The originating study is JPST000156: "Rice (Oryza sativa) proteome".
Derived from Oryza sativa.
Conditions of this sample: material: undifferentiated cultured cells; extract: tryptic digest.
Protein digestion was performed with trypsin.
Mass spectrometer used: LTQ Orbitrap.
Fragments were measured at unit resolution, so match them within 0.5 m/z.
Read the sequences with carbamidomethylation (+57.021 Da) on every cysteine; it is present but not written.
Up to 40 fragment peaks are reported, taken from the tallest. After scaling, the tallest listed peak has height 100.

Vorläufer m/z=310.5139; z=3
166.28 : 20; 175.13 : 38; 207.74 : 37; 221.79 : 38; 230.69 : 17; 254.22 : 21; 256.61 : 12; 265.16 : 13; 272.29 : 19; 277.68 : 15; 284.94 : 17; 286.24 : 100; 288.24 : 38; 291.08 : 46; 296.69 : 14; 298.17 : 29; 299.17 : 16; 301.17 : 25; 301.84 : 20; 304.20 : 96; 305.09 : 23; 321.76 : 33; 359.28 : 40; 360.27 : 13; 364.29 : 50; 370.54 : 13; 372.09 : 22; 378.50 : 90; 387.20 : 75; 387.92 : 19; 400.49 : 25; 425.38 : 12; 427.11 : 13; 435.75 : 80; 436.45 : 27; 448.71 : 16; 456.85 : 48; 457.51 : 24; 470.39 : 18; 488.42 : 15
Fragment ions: 175.13: y1 +R, 304.20: y2 +E, 488.42: y4 +IA, 387.20: y6²⁺ +ER, 286.24: b2 +RE, 221.79: b3²⁺ +R, 378.50: b6²⁺ +IAE
Putative peptide: RERIAER (confidence 0.35) or RREEALR (confidence 0.25) or RREEAIR (confidence 0.25)